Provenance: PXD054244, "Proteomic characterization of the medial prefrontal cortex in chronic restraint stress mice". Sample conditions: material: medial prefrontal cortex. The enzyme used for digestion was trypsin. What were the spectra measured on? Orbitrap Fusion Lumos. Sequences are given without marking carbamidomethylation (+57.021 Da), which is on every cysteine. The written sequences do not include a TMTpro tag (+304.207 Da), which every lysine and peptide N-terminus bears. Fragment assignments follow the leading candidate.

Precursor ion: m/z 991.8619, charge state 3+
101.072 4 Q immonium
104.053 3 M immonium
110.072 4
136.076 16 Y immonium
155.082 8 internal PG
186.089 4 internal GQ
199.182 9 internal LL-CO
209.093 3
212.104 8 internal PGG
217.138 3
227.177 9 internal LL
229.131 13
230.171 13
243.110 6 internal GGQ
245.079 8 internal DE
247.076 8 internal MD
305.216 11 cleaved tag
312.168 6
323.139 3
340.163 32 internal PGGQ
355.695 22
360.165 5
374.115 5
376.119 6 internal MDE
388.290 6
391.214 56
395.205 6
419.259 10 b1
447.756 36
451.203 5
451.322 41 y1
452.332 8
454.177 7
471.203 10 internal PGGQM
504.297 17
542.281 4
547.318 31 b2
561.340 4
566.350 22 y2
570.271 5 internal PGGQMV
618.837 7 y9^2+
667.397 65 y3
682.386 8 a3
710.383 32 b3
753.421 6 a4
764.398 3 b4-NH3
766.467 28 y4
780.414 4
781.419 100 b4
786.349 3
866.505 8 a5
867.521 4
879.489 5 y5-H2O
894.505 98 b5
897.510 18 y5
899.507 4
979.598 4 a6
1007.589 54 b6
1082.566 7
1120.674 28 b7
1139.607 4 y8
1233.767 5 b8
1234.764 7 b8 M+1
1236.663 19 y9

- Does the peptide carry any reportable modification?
  Modifications to report: none.

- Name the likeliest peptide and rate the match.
  NQYALLLIMDEEPGGQMVTDK (prob. 0.99)

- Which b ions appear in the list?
  b1, b2, b3, b4, b5, b6, b7 and b8.

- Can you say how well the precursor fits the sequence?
  The deviation from the calculated m/z of 991.8568 is +5.2 ppm.